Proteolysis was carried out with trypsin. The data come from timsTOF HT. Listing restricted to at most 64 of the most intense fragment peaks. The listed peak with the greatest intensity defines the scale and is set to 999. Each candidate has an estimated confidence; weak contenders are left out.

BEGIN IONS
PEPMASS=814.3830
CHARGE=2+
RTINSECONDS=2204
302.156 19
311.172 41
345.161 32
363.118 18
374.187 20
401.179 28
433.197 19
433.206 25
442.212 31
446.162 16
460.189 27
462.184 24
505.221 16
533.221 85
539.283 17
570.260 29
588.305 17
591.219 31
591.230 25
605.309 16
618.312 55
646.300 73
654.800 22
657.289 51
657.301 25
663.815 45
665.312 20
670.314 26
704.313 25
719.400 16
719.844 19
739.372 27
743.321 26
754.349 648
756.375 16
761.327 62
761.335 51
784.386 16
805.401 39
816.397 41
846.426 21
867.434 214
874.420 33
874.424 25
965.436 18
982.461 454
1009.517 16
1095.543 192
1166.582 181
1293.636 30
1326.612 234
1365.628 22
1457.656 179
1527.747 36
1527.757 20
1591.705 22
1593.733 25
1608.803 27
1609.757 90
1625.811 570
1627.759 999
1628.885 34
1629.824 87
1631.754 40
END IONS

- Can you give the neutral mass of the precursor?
  1626.751 Da, where the mass equals 2 times (m/z − 1.00728).

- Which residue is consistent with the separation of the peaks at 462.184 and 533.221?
  The gap is 71.037, which matches alanine (A), residue mass 71.037.

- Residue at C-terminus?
  Arginine (R).

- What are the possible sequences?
  GLMC(cam)AIDLPSHEQ(deam)R (0.95)

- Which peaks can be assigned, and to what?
  302.16 = b3, 345.16 = C(cam)AI internal, 363.12 = MC(cam)A internal, 433.21 = y3, 460.19 = C(cam)AID internal, 462.18 = b4, 533.22 = b5, 570.26 = y4, 618.31 = a6, 646.30 = b6, 654.80 = y11-H2O^2, 657.30 = y5, 663.82 = y11^2, 743.32 = b7-H2O, 754.35 = y6, 761.34 = b7, 846.43 = a8, 867.43 = y7, 874.42 = b8, 965.44 = y8-NH3, 982.46 = y8, 1095.54 = y9, 1166.58 = y10, 1326.61 = y11, 1457.66 = y12, 1627.76 = p